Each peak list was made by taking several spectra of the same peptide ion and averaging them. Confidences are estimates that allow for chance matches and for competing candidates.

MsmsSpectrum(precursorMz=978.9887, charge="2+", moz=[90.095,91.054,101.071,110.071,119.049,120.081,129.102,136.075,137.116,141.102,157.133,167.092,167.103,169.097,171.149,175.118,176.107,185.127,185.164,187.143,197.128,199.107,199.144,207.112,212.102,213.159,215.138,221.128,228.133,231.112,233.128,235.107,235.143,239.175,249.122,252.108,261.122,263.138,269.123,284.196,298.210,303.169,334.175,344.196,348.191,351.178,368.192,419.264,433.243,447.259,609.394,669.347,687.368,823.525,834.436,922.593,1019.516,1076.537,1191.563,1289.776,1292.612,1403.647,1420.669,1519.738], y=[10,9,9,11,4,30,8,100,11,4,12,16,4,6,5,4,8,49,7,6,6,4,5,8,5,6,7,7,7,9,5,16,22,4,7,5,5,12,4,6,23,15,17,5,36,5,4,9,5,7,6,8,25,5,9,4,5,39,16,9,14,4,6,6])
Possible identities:
1. IAYVVQTN(deam)GGQ(deam)FPYELR [0.45]
2. IAYVVQ(deam)TN(deam)GGQFPYELR [0.35]
3. IAYVVQ(deam)TNGGQ(deam)FPYELR [0.05]
These differ only in where the modification sits.
Species: Escherichia coli
What each peak is, assuming the first: Q immonium 101.071, F immonium 120.081, Y immonium 136.075, a2 157.133, y1 175.118, b2 185.127, internal AYV 334.175, b3 348.191, a4 419.264, internal AYVV 433.243, b4 447.259

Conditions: The sample was taken from Escherichia coli. How were the ions fragmented? By HCD.